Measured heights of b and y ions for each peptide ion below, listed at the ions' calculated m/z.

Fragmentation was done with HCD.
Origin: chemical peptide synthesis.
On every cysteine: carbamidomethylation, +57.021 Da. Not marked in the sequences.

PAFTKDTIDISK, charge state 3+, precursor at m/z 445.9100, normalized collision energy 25
(147.113, 18) = y1
(169.097, 28) = b2
(234.145, 16) = y2
(273.158, 3) = b5²⁺
(316.166, 7) = b3
(330.671, 22) = b6²⁺
(347.229, 20) = y3
(381.195, 9) = b7²⁺
(396.211, 2) = y7²⁺
(417.213, 8) = b4
(437.737, 8) = b8²⁺
(460.258, 9) = y8²⁺
(462.256, 35) = y4
(495.251, 27) = b9²⁺
(510.782, 20) = y9²⁺
(551.793, 6) = b10²⁺
(575.340, 17) = y5
(584.316, 81) = y10²⁺
(595.309, 5) = b11²⁺
(619.835, 100) = y11²⁺
(660.335, 4) = b6
(676.388, 17) = y6
(761.383, 3) = b7
(791.415, 23) = y7
(874.467, 3) = b8
(919.509, 4) = y8
(989.494, 6) = b9
(1020.557, 5) = y9

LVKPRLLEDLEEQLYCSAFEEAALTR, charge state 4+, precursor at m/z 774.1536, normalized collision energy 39
(175.119, 100) = y1
(213.160, 44) = b2
(276.167, 27) = y2
(389.251, 40) = y3
(460.288, 49) = y4
(531.325, 69) = y5
(532.827, 26) = b9²⁺
(589.369, 33) = b10²⁺
(653.890, 63) = b11²⁺
(660.367, 89) = y6
(718.411, 67) = b12²⁺
(782.441, 99) = b13²⁺
(789.410, 83) = y7
(838.983, 42) = b14²⁺
(936.479, 85) = y8
(1007.516, 39) = y9
(1064.646, 18) = b9
(1094.548, 54) = y10
(1177.730, 17) = b10
(1254.578, 37) = y11
(1306.773, 15) = b11
(1417.642, 11) = y12
(1435.816, 16) = b12

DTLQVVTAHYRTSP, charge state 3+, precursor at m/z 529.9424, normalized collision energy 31
(116.071, 40) = y1
(203.103, 4) = y2
(217.082, 58) = b2
(312.161, 36) = y5²⁺
(330.166, 10) = b3
(380.690, 30) = y6²⁺
(416.209, 8) = y7²⁺
(458.225, 9) = b4
(460.251, 12) = y4
(466.733, 45) = y8²⁺
(516.267, 58) = y9²⁺
(557.293, 5) = b5
(565.801, 100) = y10²⁺
(623.315, 35) = y5
(629.831, 56) = y11²⁺
(686.373, 42) = y12²⁺
(760.374, 49) = y6
(831.411, 32) = y7
(932.458, 64) = y8
(1031.527, 43) = y9
(1130.595, 19) = y10

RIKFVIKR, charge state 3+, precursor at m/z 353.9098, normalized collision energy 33
(175.119, 85) = y1
(208.653, 3) = y3²⁺
(258.187, 4) = y4²⁺
(270.192, 15) = b2
(273.182, 21) = b4²⁺
(303.214, 45) = y2
(322.716, 4) = b5²⁺
(398.287, 56) = b3
(416.298, 100) = y3
(515.366, 52) = y4
(545.356, 20) = b4
(644.424, 7) = b5
(662.435, 16) = y5
(790.530, 1) = y6

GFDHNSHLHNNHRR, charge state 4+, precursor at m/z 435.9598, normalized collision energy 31
(175.119, 50) = y1
(205.097, 28) = b2
(316.174, 12) = y7³⁺
(320.124, 14) = b3
(348.686, 17) = y5²⁺
(361.860, 15) = y8³⁺
(398.162, 11) = b7²⁺
(417.216, 88) = y6²⁺
(473.758, 60) = y7²⁺
(474.572, 86) = y11³⁺
(512.914, 80) = y12³⁺
(542.287, 33) = y8²⁺
(585.803, 20) = y9²⁺
(642.824, 100) = y10²⁺

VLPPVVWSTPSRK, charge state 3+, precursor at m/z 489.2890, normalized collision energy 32
(147.113, 2) = y1
(213.160, 13) = b2
(244.153, 12) = y4²⁺
(294.677, 2) = y5²⁺
(303.214, 1) = y2
(338.193, 1) = y6²⁺
(390.246, 2) = y3
(431.233, 2) = y7²⁺
(480.767, 3) = y8²⁺
(487.299, 39) = y4
(506.334, 1) = b5
(530.301, 2) = y9²⁺
(578.827, 21) = y10²⁺
(588.346, 7) = y5
(627.354, 100) = y11²⁺
(660.377, 1) = b12²⁺
(675.378, 15) = y6
(683.896, 1) = y12²⁺
(861.458, 16) = y7
(960.526, 11) = y8
(1059.595, 3) = y9
(1156.647, 6) = y10